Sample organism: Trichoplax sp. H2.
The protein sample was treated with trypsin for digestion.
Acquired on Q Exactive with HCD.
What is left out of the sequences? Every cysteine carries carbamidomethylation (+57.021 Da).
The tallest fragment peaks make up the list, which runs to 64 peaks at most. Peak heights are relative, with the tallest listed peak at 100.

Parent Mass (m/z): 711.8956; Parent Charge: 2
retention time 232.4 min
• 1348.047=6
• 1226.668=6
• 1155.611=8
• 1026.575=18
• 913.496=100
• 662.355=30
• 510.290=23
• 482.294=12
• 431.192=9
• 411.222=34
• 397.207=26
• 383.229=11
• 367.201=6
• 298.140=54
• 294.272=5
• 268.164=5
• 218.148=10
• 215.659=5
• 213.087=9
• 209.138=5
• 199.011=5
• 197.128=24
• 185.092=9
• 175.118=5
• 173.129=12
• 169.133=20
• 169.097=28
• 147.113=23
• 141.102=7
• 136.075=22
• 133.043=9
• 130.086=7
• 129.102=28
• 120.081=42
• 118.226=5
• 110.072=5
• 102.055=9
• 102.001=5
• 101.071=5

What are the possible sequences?
VPAELPQLDLEAK
Posterior probability: 99%
Not ruled out: nothing close

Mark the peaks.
[(101.071, "Q immonium"), (102.055, "E immonium"), (129.102, "y1-H2O"), (130.086, "y1-NH3"), (141.102, "int. PA-CO"), (147.113, "y1"), (169.097, "int. PA"), (169.133, "a2"), (197.128, "b2"), (218.148, "y2"), (268.164, "b3"), (298.140, "int. PAE"), (397.207, "b4"), (411.222, "int. PAEL"), (482.294, "a5"), (510.290, "b5"), (662.355, "y12++"), (913.496, "y8"), (1026.575, "y9"), (1155.611, "y10"), (1226.668, "y11")]